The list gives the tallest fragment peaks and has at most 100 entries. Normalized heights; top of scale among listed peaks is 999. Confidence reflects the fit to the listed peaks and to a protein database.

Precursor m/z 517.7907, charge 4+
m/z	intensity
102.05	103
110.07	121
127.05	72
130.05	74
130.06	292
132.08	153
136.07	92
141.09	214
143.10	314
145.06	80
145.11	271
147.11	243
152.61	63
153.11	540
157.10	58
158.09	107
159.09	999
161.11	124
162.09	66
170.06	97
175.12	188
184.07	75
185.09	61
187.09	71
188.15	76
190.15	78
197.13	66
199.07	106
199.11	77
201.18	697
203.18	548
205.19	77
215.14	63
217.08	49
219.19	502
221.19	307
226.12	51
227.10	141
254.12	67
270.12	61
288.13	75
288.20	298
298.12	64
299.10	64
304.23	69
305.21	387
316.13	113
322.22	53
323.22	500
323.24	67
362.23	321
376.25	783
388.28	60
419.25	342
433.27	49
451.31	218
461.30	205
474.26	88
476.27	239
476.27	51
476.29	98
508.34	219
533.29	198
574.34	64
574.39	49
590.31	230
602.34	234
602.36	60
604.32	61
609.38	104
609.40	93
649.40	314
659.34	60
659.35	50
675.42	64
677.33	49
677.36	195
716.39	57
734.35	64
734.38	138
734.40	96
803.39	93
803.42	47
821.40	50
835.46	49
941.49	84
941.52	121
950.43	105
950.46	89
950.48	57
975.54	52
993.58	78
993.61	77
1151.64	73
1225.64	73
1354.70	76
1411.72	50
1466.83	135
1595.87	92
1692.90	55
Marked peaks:
376.25: b1
305.21: cleaved tag
288.20: y2
602.34: b3
677.36: y11^2
175.12: y1
1466.83: y12
941.52: y8
102.05: imm. E
1595.87: y13
474.26: y4
1225.64: y10
604.32: y10-H2O^2
716.39: y6
1692.90: y14
Candidates, best first:
- (+304.21)-APELQQRPQELGELR [high]
Elemental formula: C82[13C]7H150N27[15N]O28; Calculated monoisotopic mass: 2067.1380 Da; Explained intensity: 19%; Bonds covered: 10 of 14; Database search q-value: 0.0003; Protein: Tenascin XB (TNXB, A0ABI7YZP1); Taxon: Felis catus; Order not fixed by the main ion series: Q6-R7, P8-Q9, E10-L11, G12-E13

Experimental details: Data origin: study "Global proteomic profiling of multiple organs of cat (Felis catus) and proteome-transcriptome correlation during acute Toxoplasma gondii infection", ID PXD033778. The sample analysed here came from Felis catus. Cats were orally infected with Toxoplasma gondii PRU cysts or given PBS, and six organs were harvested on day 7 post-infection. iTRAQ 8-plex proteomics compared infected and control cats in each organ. Recorded for this sample: time: 7 days post-infection. Cleavage enzyme: trypsin. Instrument of acquisition: TripleTOF 5600.